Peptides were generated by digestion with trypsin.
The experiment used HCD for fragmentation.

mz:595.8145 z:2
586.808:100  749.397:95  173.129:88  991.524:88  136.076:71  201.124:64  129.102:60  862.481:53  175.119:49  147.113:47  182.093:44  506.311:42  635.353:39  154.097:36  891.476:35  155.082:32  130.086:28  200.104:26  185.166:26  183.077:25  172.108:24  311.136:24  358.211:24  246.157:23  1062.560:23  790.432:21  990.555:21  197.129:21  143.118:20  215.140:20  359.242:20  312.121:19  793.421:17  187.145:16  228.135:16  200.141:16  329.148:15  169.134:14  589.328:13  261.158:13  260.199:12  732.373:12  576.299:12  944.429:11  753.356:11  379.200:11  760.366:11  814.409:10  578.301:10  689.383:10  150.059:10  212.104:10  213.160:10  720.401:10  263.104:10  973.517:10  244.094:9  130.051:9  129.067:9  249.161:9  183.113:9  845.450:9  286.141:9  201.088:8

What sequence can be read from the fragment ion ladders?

Taking the precursor at m/z 595.8145 with its charge of 2+, we get a neutral mass of 1189.614 Da.

We read the y series from the C-terminus, starting from water plus a proton (19.018):
y1 175.119: +156.101 = R
y2 246.157: +71.038 = A
y3 359.242: +113.085 = L/I
y4 506.311: +147.069 = F
y5 635.353: +129.042 = E
y6 749.397: +114.044 = N
y7 862.481: +113.084 = L/I
y8 991.524: +129.043 = E
y9 1062.560: +71.036 = A
Last y -> MH+ (whole peptide): 128.06 = Q

b ions in order from the N-terminus, measured from a proton (1.007):
b2 200.104: +199.097 = a mass that would fit A + Q
b3 329.148: +129.044 = E

For the matched peptide, QAELNEFLAR, the calculated mass is 1189.609 Da. These steps cannot tell L from I.

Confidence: very strong, 99%
Peak identities:
172.108  a2
175.119  y1
182.093  b2-H2O
183.077  b2-NH3
200.104  b2
200.141  int. LN-CO
201.088  int. AE
228.135  int. LN
244.094  int. NE
246.157  y2
261.158  int. FL
311.136  b3-H2O
312.121  b3-NH3
329.148  b3
359.242  y3
506.311  y4
586.808  precursor-H2O^2
635.353  y5
732.373  y6-NH3
749.397  y6
845.450  y7-NH3
862.481  y7
973.517  y8-H2O
991.524  y8
1062.560  y9